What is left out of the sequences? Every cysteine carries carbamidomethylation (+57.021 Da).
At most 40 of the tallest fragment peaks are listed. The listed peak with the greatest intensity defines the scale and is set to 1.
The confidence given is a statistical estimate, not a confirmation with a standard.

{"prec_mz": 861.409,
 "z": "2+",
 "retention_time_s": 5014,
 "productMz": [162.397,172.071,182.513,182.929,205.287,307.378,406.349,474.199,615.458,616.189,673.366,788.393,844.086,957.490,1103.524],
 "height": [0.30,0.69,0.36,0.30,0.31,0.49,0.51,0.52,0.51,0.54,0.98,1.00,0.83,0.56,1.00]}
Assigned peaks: 673.366 (y6+), 788.393 (y7+ +D), 1103.524 (y10+ +DSL), 172.071 (b2+ +GN), 474.199 (b5-NH3+)
First choice: GNVGYQDSLDANEAIR (probable)
PTMs: none
Cleavages seen: 4 of 15
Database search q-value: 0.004
Specificity: one end was not made by the enzyme
Order not shown by the fragments: G1-N2, V3-Q6, D7-L9, A11-R16

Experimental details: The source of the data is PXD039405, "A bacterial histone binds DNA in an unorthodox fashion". Sample details: organism: Bdellovibrio bacteriovorus; material: cells; extract: whole cell extract; method: Q Exactive, HCD, 120 min gradient. Proteins were proteolysed with trypsin. Acquired with HCD fragmentation.